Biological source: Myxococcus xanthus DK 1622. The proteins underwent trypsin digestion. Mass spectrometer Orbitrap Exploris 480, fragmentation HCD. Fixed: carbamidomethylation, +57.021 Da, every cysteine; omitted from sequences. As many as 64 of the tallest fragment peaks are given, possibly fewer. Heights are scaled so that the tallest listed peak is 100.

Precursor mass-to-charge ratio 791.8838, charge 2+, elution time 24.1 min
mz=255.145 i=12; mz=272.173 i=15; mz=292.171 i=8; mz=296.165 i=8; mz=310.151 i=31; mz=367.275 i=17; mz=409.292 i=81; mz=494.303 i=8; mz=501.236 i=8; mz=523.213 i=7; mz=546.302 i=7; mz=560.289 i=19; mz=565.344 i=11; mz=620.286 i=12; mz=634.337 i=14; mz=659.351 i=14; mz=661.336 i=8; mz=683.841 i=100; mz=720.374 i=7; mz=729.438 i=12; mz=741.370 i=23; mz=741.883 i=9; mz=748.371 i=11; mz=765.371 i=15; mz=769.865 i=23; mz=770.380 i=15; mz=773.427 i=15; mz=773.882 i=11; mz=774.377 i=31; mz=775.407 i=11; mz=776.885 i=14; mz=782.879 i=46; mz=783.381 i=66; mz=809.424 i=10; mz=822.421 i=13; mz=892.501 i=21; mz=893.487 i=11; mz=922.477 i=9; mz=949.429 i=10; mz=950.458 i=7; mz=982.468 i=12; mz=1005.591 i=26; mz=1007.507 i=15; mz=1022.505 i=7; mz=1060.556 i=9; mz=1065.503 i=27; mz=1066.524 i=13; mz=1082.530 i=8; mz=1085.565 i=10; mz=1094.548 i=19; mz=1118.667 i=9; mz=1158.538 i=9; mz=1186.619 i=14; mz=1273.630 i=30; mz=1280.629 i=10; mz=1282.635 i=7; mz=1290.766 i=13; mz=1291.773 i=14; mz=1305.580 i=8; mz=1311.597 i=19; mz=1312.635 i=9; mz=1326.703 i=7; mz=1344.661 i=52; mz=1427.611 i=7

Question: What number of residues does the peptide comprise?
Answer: 14 residues in total.

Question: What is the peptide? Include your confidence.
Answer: THASTYIEDASFLK
P(correct): 0.90

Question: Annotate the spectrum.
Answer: [(494.303, "y4+"), (565.344, "y5+"), (922.477, "y8+"), (1085.565, "y9+"), (1186.619, "y10+"), (1273.630, "y11+"), (1344.661, "y12+"), (741.370, "y13++"), (310.151, "b3+"), (774.377, "b7+"), (1305.580, "b12-H2O+"), (782.879, "prec-H2O++"), (783.381, "prec-NH3++")]

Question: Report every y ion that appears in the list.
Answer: y4, y5, y8, y9, y10, y11, y12 and y13.

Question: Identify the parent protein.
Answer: TonB-dependent receptor (MXAN_4746, Q1D365), residues 866 to 879.

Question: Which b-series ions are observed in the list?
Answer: b3 and b7.

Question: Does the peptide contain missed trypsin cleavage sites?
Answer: Missed sites: 0.